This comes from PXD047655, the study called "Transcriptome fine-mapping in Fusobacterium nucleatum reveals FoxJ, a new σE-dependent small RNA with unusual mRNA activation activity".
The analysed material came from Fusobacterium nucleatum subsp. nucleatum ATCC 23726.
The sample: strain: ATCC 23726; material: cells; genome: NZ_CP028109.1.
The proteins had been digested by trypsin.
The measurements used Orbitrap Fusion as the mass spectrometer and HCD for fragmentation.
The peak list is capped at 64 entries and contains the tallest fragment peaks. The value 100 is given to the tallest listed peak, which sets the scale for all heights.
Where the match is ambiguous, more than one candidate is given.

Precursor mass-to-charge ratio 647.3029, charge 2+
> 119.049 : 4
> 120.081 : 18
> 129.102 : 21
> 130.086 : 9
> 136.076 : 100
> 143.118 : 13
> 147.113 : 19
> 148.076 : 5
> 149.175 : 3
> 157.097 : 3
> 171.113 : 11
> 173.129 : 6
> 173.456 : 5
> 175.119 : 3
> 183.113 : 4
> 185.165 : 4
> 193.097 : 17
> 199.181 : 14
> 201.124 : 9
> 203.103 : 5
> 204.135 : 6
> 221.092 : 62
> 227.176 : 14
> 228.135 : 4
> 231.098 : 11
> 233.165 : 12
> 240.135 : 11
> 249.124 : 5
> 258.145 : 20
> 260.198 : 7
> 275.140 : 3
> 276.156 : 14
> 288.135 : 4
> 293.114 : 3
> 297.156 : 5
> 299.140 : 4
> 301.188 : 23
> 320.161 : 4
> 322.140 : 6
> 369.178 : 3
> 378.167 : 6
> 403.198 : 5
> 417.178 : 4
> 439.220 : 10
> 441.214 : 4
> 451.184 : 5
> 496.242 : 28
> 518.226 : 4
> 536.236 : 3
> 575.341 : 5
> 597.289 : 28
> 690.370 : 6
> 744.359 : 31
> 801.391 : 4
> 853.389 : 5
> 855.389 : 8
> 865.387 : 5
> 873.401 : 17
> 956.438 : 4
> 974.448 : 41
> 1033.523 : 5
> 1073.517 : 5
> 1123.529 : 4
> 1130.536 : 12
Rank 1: YGVTEFTGYEK [near certain]
Chemical formula: C60H84N12O20
Matched intensity: 72%
Order not shown by the fragments: none
Fragment annotation: 147.113 -> y1; 276.156 -> y2; 439.220 -> y3; 496.242 -> y4; 597.289 -> y5; 744.359 -> y6; 873.401 -> y7; 974.448 -> y8; 1073.517 -> y9; 1130.536 -> y10; 221.092 -> b2; 320.161 -> b3; 855.389 -> b8; 129.102 -> y1-18; 130.086 -> y1-17; 258.145 -> y2-18; 956.438 -> y8-18; 403.198 -> b4-18; 193.097 -> a2; 157.097 -> internal GV; 173.129 -> internal VT-28; 183.113 -> internal VT-18; 201.124 -> internal VT; 203.103 -> internal TE-28; 231.098 -> internal TE; 249.124 -> internal FT; 293.114 -> internal YE; 322.140 -> internal TGY; 378.167 -> internal TEF; 451.184 -> internal TGYE; 120.081 -> imm(F); 136.076 -> imm(Y)